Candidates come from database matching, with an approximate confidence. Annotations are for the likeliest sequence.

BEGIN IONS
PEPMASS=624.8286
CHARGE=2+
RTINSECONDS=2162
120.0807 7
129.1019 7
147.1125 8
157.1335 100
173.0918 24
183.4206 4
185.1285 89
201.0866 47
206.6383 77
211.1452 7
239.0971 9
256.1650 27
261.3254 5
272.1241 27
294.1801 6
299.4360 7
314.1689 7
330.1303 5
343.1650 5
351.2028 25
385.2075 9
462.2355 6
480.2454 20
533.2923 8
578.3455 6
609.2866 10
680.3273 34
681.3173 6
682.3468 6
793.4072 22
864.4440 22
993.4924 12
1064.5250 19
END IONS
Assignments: 147.1125 (y1), 294.1801 (y2), 351.2028 (y3), 480.2454 (y4), 609.2866 (y5), 680.3273 (y6), 793.4072 (y7), 864.4440 (y8), 993.4924 (y9), 1064.5250 (y10), 185.1285 (b2), 256.1650 (b3), 385.2075 (b4), 129.1019 (y1-18), 462.2355 (y4-18), 157.1335 (a2), 173.0918 (internal-AE-28), 201.0866 (internal-AE), 272.1241 (internal-AEA), 314.1689 (internal-LAE), 330.1303 (internal-AEE), 120.0807 (imm F)
Candidates, best first: {"ALAEALAEEGFK": "very strong, 99%"}
Monoisotopic mass: 1247.6398 Da | Precursor mass error: +2.3 ppm | Explained intensity: 79% | Bonds covered: 10 of 11 | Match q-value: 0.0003 | Protein's organism: Pyrococcus furiosus | Precursor neutral mass: 1247.643 Da

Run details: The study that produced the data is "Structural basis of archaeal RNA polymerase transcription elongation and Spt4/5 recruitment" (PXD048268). Sample origin: Pyrococcus furiosus. Experimental condition: strain: HisOnly; material: His-tag affinity eluate from cell lysate; genotype: plasmid expressing 6xHis-tag only; treatment: pulldown bait: His-tag only (control); time: 12 hours growth; medium: half-strength SME with yeast extract, peptone, pyruvate; setting: 95 °C, anaerobic. The digest was prepared with trypsin. MS/MS acquired on Q Exactive HF.